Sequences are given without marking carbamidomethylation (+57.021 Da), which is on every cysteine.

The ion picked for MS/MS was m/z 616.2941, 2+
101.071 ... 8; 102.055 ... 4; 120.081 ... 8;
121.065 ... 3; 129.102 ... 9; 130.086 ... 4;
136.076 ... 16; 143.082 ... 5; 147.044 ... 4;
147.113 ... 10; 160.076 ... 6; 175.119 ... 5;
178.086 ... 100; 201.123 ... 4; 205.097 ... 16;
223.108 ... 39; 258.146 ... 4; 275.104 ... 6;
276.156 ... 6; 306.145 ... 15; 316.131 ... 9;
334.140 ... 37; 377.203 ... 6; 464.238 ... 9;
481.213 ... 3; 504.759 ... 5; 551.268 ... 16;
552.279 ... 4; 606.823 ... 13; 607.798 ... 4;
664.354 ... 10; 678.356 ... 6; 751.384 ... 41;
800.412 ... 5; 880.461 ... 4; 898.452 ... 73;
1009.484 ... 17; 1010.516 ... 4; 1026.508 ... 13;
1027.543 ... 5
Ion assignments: 147.11 is y1 +K, 276.16 is y2 +E, 377.20 is y3 +T, 464.24 is y4 +S, 551.27 is y5 +S, 664.35 is y6 +L, 751.38 is y7 +S, 898.45 is y8 +F, 1026.51 is y9 +Q, 334.14 is b2 +[Acetyl]-YQ, 481.21 is b3 +F, 129.10 is y1-H2O, 130.09 is y1-NH3, 258.15 is y2-H2O, 1009.48 is y9-NH3, 504.76 is y9-H2O 2+, 316.13 is b2-H2O, 178.09 is a1, 306.15 is a2, 201.12 is int SL, 101.07 is imm Q, 102.06 is imm E, 120.08 is imm F, 136.08 is imm Y
ID: [Acetyl]-YQFSLSSTEK [99%]
PTMs: acetylation on the N-terminus | Formula: C55H82N12O20 | Monoisotopic mass: 1230.5768 Da | Cleavages seen: 9 of 9 | Source protein: Endoplasmic reticulum aminopeptidase 1 (ERAP1, Q9NZ08) | Location: 789-798 | Precursor neutral mass: 1230.574 Da | Order not shown by the fragments: none

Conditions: The sample is from Homo sapiens. Enzyme used for proteolysis: trypsin. Fragmentation type: HCD.